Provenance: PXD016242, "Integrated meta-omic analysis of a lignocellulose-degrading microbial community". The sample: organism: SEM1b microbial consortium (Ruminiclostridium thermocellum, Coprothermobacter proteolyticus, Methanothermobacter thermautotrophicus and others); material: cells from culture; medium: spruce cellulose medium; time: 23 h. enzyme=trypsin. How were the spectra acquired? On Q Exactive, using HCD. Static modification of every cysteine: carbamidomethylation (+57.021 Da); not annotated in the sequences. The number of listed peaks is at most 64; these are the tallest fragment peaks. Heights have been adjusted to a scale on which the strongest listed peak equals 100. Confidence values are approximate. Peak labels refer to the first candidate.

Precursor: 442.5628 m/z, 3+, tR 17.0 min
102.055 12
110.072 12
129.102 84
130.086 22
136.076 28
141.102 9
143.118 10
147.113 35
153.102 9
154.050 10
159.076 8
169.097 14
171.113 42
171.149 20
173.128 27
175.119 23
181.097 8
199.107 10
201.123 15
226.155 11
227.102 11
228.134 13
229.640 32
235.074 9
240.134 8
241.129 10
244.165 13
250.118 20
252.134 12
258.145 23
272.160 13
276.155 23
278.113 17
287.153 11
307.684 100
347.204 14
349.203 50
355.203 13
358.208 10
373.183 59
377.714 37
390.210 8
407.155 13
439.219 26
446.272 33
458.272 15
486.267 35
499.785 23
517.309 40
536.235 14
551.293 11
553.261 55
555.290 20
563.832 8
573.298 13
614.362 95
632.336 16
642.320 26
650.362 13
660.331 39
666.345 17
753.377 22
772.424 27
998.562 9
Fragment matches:
mz,ion
147.113,y1 +K
276.155,y2 +E
439.219,y3 +Y
553.261,y4 +N
666.345,y5 +L
753.377,y6 +S
373.183,b3 +TRD
486.267,b4 +I
573.298,b5 +S
287.153,b5++
660.331,b6 +S
129.102,y1-H2O
130.086,y1-NH3
258.145,y2-H2O
536.235,y4-NH3
241.129,b2-NH3
555.290,b5-H2O
642.320,b6-H2O
458.272,a4
632.336,a6
407.155,internal-NYE
102.055,Imm-E
136.076,Imm-Y
Peptide candidates:
- TRDISSLNYEK: 99%
Modifications: none | Mass error: +3.2 ppm | Matched intensity: 42% | Source protein: Phenylacetate-coenzyme A ligase (Cthe_0615, A3DD21) | Position in protein: 300-310 | Taxon: Acetivibrio thermocellus | Neutral mass: 1324.667 Da
Another precursor seems to contribute: IGTPAVTAR, charge 2, m/z 443.26; its peaks: b2 171.113, y1 175.119, b3 272.160, y3 347.204, y4 446.272, y5 517.309, y6 614.362